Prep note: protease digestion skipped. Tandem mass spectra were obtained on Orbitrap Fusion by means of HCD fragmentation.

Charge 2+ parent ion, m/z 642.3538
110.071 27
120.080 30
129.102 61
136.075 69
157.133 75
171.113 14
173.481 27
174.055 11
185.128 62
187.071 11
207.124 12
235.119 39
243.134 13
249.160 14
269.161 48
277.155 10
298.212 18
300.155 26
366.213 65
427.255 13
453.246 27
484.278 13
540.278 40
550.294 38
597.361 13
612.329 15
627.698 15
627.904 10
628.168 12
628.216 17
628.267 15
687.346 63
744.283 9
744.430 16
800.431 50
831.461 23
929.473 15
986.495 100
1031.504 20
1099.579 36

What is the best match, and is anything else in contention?
ALLGELFSSPHL, probability 99%

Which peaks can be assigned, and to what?
269.161 (y2), 366.213 (y3), 453.246 (y4), 540.278 (y5), 687.346 (y6), 800.431 (y7), 929.473 (y8), 986.495 (y9), 1099.579 (y10), 550.294 (y10(2+)), 185.128 (b2), 298.212 (b3), 484.278 (b5), 597.361 (b6), 744.430 (b7), 831.461 (b8), 157.133 (a2), 171.113 (internal LG), 187.071 (internal GE), 207.124 (internal PH-28), 235.119 (internal PH), 243.134 (internal EL), 300.155 (internal LGE), 110.071 (imm(H)), 120.080 (imm(F))

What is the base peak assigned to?
The signal at m/z 986.495 corresponds to y9, namely the last 9 residues (GELFSSPHL), charge 1+.

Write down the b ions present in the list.
b2, b3, b5, b6, b7 and b8.

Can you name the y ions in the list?
y2, y3, y4, y5, y6, y7, y8, y9 and y10.

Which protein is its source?
HAUS augmin-like complex subunit 7 (HAUS7, Q99871), residues 163 to 174.